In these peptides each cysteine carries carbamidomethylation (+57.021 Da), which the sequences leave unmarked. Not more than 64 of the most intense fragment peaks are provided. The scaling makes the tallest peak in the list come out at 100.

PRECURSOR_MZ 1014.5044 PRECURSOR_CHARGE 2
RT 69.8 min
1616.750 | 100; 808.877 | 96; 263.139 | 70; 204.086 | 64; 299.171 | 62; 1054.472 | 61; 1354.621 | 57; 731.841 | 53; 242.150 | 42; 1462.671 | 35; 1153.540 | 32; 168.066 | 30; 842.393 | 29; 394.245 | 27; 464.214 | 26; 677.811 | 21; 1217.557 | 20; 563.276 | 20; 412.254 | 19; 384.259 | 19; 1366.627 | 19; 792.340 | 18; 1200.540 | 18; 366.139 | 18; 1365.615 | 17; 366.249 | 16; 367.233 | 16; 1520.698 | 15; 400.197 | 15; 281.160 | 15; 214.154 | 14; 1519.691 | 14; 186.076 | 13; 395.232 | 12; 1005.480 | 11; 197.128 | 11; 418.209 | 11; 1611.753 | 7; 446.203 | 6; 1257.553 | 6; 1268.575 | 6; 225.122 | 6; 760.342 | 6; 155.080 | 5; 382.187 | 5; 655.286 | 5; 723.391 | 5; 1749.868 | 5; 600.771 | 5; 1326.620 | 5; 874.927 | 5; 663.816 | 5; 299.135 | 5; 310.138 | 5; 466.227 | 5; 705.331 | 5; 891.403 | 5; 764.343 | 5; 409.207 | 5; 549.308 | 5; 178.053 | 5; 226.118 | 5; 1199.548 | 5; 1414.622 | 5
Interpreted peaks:
PG internal: 155.080
VP internal: 197.128
a2: 214.154
b2-NH3: 225.122
b2: 242.150
y2: 263.139
b3-H2O: 281.160
b3: 299.171
PPD internal: 310.138
y3-H2O: 382.187
a4: 384.259
b4-H2O: 394.245
b4-NH3: 395.232
y3: 400.197
PPDV internal: 409.207
b4: 412.254
PGPPD internal: 464.214
PDHAAY internal: 655.286
y6: 705.331
y13++: 731.841
y15++: 808.877
y7: 842.393
b17-NH3++: 874.927
y9: 1054.472
y10: 1153.540
y11: 1268.575
y12: 1365.615
y12 M+1: 1366.627
y13: 1462.671
y14: 1519.691
y14 M+1: 1520.698
y15: 1616.750
Top hit: QLGLPGPPDVPDHAAYHPF
P(correct): 99%
Calculated monoisotopic mass: 2026.9901 Da
Bond coverage: 13 of 18
Protein: Inter-alpha-trypsin inhibitor heavy chain H4 (ITIH4, Q14624)
Residues: 669-687
Specificity: one end was not made by the enzyme
Order taken from the database: Q1-L2, P11-D12, A14-Y16, P18-F19

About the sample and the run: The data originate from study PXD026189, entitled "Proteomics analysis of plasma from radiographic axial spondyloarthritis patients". Species: Homo sapiens. Sample details: material: depleted plasma; treatment: adalimumab; clinical group: axial spondyloarthritis, responder. Cleavage enzyme: trypsin. Measurements were performed with Q Exactive HF as the instrument.